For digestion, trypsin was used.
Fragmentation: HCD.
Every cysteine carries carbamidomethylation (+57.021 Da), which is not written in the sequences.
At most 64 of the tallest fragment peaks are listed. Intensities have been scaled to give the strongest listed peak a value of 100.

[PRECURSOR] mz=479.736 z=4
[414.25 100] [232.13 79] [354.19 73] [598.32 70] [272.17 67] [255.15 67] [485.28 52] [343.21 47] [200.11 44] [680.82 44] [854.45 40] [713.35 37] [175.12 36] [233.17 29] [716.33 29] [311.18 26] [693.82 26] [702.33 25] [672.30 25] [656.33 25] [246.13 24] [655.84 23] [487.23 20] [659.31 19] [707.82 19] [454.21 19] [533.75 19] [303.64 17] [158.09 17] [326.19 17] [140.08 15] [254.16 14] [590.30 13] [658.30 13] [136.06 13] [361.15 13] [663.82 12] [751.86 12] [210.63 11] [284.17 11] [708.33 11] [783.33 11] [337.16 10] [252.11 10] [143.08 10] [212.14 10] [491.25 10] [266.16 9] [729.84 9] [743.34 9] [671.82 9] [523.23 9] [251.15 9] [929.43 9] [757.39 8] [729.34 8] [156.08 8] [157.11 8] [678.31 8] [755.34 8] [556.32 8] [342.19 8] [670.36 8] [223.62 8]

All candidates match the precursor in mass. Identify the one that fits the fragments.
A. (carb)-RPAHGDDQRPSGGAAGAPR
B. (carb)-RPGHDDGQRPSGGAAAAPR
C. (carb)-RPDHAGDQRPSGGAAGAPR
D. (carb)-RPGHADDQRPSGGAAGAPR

Which one? B, (carb)-RPGHDDGQRPSGGAAAAPR. Series b and y, matched ions: 6 for A, 20 for B, 6 for C and 10 for D.

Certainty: firm
Ions assigned: {"414.25": "y4", "354.19": "b3", "598.32": "y13(2+)", "272.17": "y2", "255.15": "y2-NH3", "485.28": "y5", "343.21": "y3", "200.11": "b1", "854.45": "y10", "713.35": "y15(2+)", "175.12": "y1", "716.33": "b14(2+)", "672.30": "b13-NH3(2+)", "656.33": "y14(2+) iso1", "246.13": "b4(2+)", "655.84": "y14(2+)", "707.82": "b14-NH3(2+)", "454.21": "b13(3+)", "303.64": "b5(2+)", "158.09": "y1-NH3", "140.08": "b2-H2O(2+)", "254.16": "y2-H2O", "361.15": "b6(2+)", "337.16": "b3-NH3", "143.08": "internal AA", "491.25": "b4", "743.34": "b15-NH3(2+)", "523.23": "b9-NH3(2+)", "757.39": "y9", "157.11": "y1-H2O", "556.32": "y6", "670.36": "y8"}